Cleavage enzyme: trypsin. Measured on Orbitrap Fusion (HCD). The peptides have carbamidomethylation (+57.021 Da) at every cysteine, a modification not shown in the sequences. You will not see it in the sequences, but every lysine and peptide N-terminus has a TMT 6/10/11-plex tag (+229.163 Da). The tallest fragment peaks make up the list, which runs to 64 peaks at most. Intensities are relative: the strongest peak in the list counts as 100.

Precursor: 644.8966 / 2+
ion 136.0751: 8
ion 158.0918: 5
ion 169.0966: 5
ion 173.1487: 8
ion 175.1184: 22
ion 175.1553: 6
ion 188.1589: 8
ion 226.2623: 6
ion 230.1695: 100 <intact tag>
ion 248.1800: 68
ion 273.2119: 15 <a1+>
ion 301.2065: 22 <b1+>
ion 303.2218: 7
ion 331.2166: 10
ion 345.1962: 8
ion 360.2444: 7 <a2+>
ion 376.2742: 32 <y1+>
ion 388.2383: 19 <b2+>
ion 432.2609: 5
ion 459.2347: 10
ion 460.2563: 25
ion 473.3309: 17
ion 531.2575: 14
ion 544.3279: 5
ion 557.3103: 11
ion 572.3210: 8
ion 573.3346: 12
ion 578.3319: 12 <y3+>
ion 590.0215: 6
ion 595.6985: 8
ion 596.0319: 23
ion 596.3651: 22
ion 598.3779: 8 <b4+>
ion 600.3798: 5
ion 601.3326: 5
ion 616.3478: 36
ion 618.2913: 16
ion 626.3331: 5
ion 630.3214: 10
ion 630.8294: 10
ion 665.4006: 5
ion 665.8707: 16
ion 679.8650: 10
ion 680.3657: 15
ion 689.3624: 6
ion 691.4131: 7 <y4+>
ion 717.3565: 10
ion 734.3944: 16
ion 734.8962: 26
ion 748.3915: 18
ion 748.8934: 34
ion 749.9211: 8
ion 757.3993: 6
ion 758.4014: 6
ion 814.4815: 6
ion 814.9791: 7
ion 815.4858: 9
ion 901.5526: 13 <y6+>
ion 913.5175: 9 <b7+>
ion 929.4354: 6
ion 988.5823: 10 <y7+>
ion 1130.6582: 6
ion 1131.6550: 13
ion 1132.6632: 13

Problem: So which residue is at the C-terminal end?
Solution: Lysine (K).

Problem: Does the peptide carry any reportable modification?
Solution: No, none to report.

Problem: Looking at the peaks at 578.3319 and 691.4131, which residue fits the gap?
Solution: They sit 113.0812 apart, and that matches leucine or isoleucine (L/I) (residue mass 113.0841).

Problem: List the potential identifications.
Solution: ASPLLSDK (0.99)